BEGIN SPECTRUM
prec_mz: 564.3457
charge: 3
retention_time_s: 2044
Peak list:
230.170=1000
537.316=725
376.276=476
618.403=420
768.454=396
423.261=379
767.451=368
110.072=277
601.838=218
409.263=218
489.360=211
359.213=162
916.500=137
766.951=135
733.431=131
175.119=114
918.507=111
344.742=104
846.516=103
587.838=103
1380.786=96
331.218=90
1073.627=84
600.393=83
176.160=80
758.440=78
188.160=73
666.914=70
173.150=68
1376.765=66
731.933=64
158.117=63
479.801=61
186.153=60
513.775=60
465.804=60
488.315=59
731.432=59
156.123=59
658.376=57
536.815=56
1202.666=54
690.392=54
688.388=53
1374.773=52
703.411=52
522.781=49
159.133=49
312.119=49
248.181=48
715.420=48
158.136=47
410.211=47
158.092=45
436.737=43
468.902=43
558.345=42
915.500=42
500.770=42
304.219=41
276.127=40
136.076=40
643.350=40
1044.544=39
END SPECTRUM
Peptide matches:
1. (tmt)-EK(tmt)ELDELK(tmt) | very high, 99%
Modified residues: a TMT 6/10/11-plex tag on the N-terminus, a TMT 6/10/11-plex tag on K2 and a TMT 6/10/11-plex tag on K8
Calculated mass: 1690.0121 Da
Mass error: +1.9 ppm
Share of listed intensity explained: 53%
Bonds covered: 6 of 7
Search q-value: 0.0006
Source protein: Sodium/potassium-transporting ATPase subunit alpha-2 (Atp1a2, Q6PIE5)
Position in protein: 27-34
Species: Mus musculus
Precursor neutral mass: 1690.015 Da
Order not shown by the fragments: K2-E3
Peak annotations: whole tag (230.170); a(1) (331.218); b(1) (359.213); y(1) (376.276); b(3) 2+ (423.261); b(4) 2+ (479.801); y(2) (489.360); b(5) 2+ (537.316); precursor-H2O 3+ (558.345); y(3)-H2O (600.393); b(6) 2+ (601.838); y(3) (618.403); b(7) 2+ (658.376); y(7) 2+ (666.914); y(4)-H2O (715.420); y(4) (733.431); y(5) (846.516); b(5) (1073.627); b(6) (1202.666)

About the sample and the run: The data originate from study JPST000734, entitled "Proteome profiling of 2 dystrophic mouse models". The sample originates from Mus musculus. Conditions of this sample: strain: C57BL/6 background; material: tibialis anterior muscle; health: mixed: healthy and Duchenne muscular dystrophy models; time: 80 weeks of age; multiplexed genotypes: wild type, mdx, mdx52 (3 mice each); fraction: IEF fraction 46. Enzymatic digestion was performed using trypsin. Instrument = Q Exactive; fragmentation = HCD.